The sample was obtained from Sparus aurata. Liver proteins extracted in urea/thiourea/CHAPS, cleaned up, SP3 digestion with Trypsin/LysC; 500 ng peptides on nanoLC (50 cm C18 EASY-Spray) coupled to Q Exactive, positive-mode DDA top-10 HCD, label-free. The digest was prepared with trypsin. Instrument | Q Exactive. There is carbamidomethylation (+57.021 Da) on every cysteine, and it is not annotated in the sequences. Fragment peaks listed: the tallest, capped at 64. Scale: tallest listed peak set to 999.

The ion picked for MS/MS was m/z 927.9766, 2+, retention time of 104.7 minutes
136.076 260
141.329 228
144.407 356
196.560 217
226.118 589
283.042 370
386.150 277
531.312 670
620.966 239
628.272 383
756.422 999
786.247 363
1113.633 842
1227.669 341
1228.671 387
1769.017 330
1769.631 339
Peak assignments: y_5+ = 531.312; y_7+ +PQ = 756.422; y_10+ +PFL = 1113.633; y_11+ +N = 1227.669; b_2+ +PQ = 226.118; b_3+ +C = 386.150; b_5+ +EI = 628.272; y_11+ isotope = 1228.671
Match: PQCEINPFLPQPSSLK
Posterior probability: 90%
Modifications: only the fixed ones
Calculated monoisotopic mass: 1853.9346 Da
Precursor error: +2.2 ppm
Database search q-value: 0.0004
Precursor neutral mass: 1853.939 Da